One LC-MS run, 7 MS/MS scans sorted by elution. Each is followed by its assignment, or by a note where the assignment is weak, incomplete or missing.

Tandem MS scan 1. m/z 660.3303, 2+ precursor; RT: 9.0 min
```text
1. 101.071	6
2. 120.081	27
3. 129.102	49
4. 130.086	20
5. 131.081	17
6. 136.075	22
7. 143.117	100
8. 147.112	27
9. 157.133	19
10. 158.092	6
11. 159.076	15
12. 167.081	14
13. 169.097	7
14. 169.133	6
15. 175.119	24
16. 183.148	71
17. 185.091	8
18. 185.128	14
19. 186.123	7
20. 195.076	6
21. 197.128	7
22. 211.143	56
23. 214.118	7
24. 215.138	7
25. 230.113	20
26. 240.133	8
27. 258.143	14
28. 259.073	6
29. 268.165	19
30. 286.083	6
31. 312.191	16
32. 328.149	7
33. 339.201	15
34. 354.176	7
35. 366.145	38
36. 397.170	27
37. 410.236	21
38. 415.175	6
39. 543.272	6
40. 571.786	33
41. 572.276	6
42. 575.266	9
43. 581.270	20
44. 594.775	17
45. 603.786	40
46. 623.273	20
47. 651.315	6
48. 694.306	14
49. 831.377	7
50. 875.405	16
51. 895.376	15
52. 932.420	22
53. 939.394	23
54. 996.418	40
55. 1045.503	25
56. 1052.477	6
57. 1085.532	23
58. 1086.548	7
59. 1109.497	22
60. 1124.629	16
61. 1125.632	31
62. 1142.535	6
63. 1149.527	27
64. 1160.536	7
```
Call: IPLTSND[+57.0215]M[+15.9949]VEK
P(correct): 70%
Fragment annotation:
mz,ion
183.148,a2
211.143,b2
129.102,y1-H2O
603.786,y10^2
996.418,y8
571.786,y10-CH4SO^2
147.112,y1
1109.497,y9
932.420,y8-CH4SO
130.086,y1-NH3
594.775,y10-H2O^2
312.191,internal PLT
895.376,y7
258.143,y2-H2O
694.306,y5
831.377,y7-CH4SO
651.315,precursor-H2O^2

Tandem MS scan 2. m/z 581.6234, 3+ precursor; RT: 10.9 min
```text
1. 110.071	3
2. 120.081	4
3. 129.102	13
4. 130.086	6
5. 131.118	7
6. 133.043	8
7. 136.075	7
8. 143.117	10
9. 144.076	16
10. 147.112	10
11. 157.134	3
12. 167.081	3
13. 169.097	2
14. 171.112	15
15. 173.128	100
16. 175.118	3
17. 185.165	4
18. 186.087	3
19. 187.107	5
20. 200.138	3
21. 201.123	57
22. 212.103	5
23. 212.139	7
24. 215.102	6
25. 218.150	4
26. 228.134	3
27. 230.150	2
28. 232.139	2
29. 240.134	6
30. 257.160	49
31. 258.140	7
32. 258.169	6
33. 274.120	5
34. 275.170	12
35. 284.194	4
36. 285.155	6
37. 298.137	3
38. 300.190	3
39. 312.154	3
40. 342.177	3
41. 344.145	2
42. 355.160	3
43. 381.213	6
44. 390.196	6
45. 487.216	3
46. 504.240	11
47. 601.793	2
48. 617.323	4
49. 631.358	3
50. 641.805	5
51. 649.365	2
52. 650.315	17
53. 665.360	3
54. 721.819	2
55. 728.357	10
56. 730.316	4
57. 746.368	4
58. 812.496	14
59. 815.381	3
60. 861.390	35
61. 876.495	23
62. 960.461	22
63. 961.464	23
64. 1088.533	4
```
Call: VALC[+57.0215]PNN[+0.9840]NEVHIYAK
P(correct): 55%
Runners-up: VALC[+57.0215]PNNN[+0.9840]EVHIYAK - 40%
Fragment annotation, taking the likeliest candidate:
mz,ion
201.123,y2-NH3
650.315,y11^2
171.112,b2
129.102,y1-H2O
147.112,y1
143.117,a2
133.043,imm C(cam)
136.075,imm Y
130.086,y1-NH3
381.213,y3
641.805,y11-NH3^2
1088.533,y9
218.150,y2
284.194,b3
110.071,imm H
200.138,y2-H2O
631.358,y5
721.819,y12-NH3^2
601.793,y10^2

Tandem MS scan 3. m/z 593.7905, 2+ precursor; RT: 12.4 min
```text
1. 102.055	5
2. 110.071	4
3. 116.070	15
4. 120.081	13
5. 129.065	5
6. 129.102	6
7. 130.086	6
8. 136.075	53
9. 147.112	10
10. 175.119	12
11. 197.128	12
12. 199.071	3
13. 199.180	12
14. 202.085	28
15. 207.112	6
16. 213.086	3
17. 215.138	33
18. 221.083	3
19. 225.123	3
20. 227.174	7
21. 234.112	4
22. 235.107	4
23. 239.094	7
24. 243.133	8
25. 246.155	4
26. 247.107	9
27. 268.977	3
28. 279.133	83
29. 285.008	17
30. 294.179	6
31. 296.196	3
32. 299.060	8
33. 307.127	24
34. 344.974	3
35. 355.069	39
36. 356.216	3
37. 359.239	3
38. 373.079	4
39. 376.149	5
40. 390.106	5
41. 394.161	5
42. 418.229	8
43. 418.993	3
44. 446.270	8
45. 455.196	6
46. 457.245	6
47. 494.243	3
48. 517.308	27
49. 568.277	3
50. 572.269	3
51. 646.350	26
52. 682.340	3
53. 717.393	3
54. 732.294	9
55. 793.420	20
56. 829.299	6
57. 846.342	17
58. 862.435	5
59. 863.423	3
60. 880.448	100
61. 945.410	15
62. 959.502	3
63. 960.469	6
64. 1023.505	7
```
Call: YE[+14.0157]SFEASIAR
P(correct): 90%
Calculated monoisotopic mass: 1185.5666 Da; Mass error: -0.1 ppm; Intensity explained: 53%; Bonds covered: 9 of 9; Order not fixed by the main ion series: none
Fragment annotation:
mz,ion
880.448,y8
279.133,a2
136.075,imm Y
517.308,y5
646.350,y6
307.127,b2
793.420,y7
120.081,imm F
175.119,y1
446.270,y4
1023.505,y9
207.112,internal SF-CO
376.149,b3-H2O
862.435,y8-H2O
102.055,imm E
394.161,b3
235.107,internal SF
246.155,y2
863.423,y8-NH3
359.239,y3

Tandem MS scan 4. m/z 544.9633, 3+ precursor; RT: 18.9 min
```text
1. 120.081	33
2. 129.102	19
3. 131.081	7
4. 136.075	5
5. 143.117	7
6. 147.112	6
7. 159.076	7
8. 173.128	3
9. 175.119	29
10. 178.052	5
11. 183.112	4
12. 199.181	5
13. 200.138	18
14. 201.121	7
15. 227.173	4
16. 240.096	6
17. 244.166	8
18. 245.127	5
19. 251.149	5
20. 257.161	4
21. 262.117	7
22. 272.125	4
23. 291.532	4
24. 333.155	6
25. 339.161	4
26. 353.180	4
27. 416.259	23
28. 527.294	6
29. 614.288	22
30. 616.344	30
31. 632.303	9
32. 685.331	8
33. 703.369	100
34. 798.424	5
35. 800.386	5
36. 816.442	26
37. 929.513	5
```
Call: EQLNFALISAEAAVR at M+1
P(correct): 90%
Calculated monoisotopic mass: 1630.8679 Da; Intensity explained: 80%; Bonds covered: 6 of 14; Order not fixed by the main ion series: E1-F5, A6-L7, A10-E11, A12-V14
Fragment annotation:
mz,ion
703.369,y7
120.081,imm F
616.344,y6
175.119,y1
816.442,y8
416.259,y4
614.288,b5-H2O
632.303,b5
685.331,b6-H2O
159.076,internal SA
262.117,internal NF
131.081,internal SA-CO
201.121,internal IS
333.155,internal NFA
240.096,b2-H2O
527.294,y5-H2O
199.181,internal LI-CO
929.513,b8
798.424,b7-H2O
272.125,internal AEA
353.180,b3-H2O
227.173,internal LI
257.161,y2-NH3
183.112,internal IS-H2O
173.128,internal IS-CO

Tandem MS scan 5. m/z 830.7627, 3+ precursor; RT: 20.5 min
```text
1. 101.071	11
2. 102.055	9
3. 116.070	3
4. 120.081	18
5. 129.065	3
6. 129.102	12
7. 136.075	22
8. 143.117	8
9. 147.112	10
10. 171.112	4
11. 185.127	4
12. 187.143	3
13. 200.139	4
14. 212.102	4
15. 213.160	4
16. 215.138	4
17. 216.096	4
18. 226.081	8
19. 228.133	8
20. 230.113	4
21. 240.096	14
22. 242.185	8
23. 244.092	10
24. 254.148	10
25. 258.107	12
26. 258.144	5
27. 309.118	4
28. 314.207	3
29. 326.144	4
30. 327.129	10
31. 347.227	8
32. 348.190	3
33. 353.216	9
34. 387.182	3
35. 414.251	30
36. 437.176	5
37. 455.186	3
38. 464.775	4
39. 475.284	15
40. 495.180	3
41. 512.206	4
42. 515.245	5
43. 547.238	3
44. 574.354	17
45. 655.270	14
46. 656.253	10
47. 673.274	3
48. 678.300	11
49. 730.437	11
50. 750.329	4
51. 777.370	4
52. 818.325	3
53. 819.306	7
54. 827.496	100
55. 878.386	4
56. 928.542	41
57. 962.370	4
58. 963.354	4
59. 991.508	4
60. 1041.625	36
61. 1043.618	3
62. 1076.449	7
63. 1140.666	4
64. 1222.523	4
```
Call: ENTQGE[+14.0157]YSGLEQVLTPGVVQSLK
P(correct): 90%
Calculated monoisotopic mass: 2489.2649 Da; Mass error: +0.5 ppm; Intensity explained: 85%; Bonds covered: 11 of 22; Order not fixed by the main ion series: E1-N2, T3-E6, Y7-E11, Q12-V13, G17-V18, S21-L22
Fragment annotation:
mz,ion
827.496,y8
928.542,y9
1041.625,y10
414.251,y8^2
136.075,imm Y
574.354,y5
475.284,y4
655.270,b6-H2O
240.096,internal EQ-H2O
258.107,internal EQ
129.102,y1-H2O
730.437,y7
101.071,imm Q
244.092,b2
254.148,internal PGV
656.253,b6-NH3
327.129,b3-H2O
147.112,y1
102.055,a1
353.216,internal PGVV
242.185,y2-H2O
347.227,y3
228.133,internal QV
143.117,internal GL-CO
226.081,b2-H2O
1076.449,b10-NH3
819.306,b7-NH3
258.144,internal SGL
963.354,b9-NH3
200.139,internal QV-CO
215.138,internal LT
1222.523,b11
230.113,internal TQ
512.206,b5-H2O
171.112,internal GL
962.370,b9-H2O
213.160,internal VL
212.102,internal TQ-H2O
216.096,a2
464.775,y9^2
455.186,b4-H2O
673.274,b6
187.143,internal LT-CO
314.207,internal VLT
818.325,b7-H2O

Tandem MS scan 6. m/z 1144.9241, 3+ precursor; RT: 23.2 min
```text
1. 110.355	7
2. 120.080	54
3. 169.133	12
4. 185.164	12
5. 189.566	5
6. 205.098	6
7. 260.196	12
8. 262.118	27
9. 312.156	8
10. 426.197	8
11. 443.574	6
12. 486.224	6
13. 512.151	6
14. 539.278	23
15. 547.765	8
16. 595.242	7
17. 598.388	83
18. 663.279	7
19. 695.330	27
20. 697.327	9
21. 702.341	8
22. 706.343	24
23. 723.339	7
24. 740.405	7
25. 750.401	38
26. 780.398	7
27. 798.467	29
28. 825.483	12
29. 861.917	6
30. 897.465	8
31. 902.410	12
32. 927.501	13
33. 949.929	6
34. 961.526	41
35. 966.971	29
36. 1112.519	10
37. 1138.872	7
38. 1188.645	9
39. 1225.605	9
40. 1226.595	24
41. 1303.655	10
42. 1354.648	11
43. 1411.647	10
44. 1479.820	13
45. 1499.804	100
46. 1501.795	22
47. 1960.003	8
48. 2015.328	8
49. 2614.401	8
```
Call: VITM[+15.9949]DLHASQIQ[+0.9840]GFFNIPVDNLYAEPQIIK at M+1
P(correct): 45%
Runners-up: VITM[+15.9949]DLHASQ[+0.9840]IQGFFNIPVDNLYAEPQIIK at M+1 - 40%
Fragment annotation, taking the likeliest candidate:
mz,ion
1499.804,y13
598.388,y5
120.080,imm F
961.526,y8
750.401,y13^2
966.971,b17^2
798.467,y7
262.118,internal FN
706.343,b13^2
539.278,internal PVDNL
260.196,y2
185.164,a2
1354.648,b12
1112.519,b10
1303.655,y23^2
1411.647,b13
1225.605,b11
697.327,b13-H2O^2
1188.645,y10
897.465,b8
702.341,internal PVDNLY
547.765,b10-H2O^2
426.197,internal PVDN

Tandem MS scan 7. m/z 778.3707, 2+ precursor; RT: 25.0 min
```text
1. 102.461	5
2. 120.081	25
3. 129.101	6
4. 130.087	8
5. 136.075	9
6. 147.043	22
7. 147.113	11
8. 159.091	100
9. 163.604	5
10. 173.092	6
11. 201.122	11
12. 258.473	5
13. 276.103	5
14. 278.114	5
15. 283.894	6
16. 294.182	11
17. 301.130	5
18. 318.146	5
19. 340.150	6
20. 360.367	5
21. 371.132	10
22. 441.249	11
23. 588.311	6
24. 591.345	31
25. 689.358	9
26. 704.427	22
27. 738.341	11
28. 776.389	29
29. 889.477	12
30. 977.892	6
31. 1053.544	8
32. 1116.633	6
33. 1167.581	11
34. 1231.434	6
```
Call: DSWNYISTFFFK at M+1
P(correct): 98%
Calculated monoisotopic mass: 1553.7191 Da; Intensity explained: 61%; Bonds covered: 7 of 11; Order not fixed by the main ion series: D1-Y5
Fragment annotation:
mz,ion
159.091,imm W
776.389,y6
120.081,imm F
889.477,y7
441.249,y3
294.182,y2
147.113,y1
201.122,internal IS
371.132,b3-H2O
136.075,imm Y
689.358,y5
130.087,y1-NH3
129.101,y1-H2O
588.311,y4
301.130,internal WN
278.114,internal NY

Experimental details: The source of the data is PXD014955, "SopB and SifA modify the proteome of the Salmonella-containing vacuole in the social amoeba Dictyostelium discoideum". The study covers Dictyostelium discoideum and Salmonella enterica subsp. enterica serovar Typhimurium str. 14028S. The protease here was trypsin. The measurements used Q Exactive as the mass spectrometer and HCD for fragmentation.